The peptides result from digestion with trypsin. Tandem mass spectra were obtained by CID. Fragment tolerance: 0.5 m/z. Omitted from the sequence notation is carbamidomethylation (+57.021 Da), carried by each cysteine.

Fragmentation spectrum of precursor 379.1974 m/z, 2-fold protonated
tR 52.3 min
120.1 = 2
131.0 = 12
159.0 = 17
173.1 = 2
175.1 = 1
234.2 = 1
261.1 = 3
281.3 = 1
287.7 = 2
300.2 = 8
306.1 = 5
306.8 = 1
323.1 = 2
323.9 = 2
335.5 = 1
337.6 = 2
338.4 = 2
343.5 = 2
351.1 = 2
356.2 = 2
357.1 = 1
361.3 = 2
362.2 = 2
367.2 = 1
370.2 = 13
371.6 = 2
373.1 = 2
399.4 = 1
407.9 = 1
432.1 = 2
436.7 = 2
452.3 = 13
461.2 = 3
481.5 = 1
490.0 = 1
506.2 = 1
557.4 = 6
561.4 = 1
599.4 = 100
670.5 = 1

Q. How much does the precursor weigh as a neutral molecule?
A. (m/z − 1.00728) × 2 = 756.380 Da.

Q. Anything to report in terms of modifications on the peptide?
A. No, there is none to report.

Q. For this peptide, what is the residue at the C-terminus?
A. Lysine, i.e. K.

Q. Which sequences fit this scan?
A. SAFAFSK 95%

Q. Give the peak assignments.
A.
imm(F)	120.1
a2+	131.0
b2+	159.0
y5++	300.2
b3+	306.1
p-H2O++	370.2
y4+	452.3
y5+	599.4

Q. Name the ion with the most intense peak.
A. At m/z 599.4: y5+, corresponding to the last 5 residues (FAFSK), charge 1+.

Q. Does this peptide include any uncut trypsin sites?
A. None present.

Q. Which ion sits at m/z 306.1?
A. For m/z 306.1, the assignment is b3+: the first 3 residues (SAF), charge 1+.